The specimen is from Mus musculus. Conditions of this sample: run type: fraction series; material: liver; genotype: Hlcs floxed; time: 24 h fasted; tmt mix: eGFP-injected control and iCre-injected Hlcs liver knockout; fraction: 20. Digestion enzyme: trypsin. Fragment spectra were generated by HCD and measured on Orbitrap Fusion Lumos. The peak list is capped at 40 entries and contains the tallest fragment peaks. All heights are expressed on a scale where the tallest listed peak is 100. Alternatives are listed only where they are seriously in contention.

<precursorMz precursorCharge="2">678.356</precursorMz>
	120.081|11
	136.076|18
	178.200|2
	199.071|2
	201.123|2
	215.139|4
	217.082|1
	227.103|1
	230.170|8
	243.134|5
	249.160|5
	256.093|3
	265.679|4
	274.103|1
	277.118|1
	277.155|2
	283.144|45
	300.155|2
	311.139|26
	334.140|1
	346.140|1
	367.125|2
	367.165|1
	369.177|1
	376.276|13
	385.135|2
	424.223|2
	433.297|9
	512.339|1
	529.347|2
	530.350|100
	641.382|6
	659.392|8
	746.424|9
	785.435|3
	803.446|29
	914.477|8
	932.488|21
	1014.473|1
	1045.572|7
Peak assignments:
  120.081 immonium F
  136.076 immonium Y
  199.071 int(SE-H2O)
  215.139 int(IE-CO)
  217.082 int(SE)
  227.103 int(EP)
  230.170 tag ion
  243.134 int(IE)
  249.160 int(YI-CO)
  256.093 int(EGS-H2O)
  274.103 int(EGS)
  277.155 int(YI)
  283.144 a_2
  300.155 int(IEG)
  311.139 b_2
  376.276 y_1
  424.223 b_3
  433.297 y_2
  512.339 y_3-H2O
  530.350 y_3
  641.382 y_4-H2O
  659.392 y_4
  746.424 y_5
  785.435 y_6-H2O
  803.446 y_6
  914.477 y_7-H2O
  932.488 y_7
  1045.572 y_8
Candidate peptides:
  FYIEGSEPGK[+229.1629], 99%
Monoisotopic mass: 1354.6972 Da
From protein: Mitochondrial import inner membrane translocase subunit Tim21 (Timm21, Q8CCM6)
Neutral mass: 1354.697 Da
Residues the ladder does not order: F1-Y2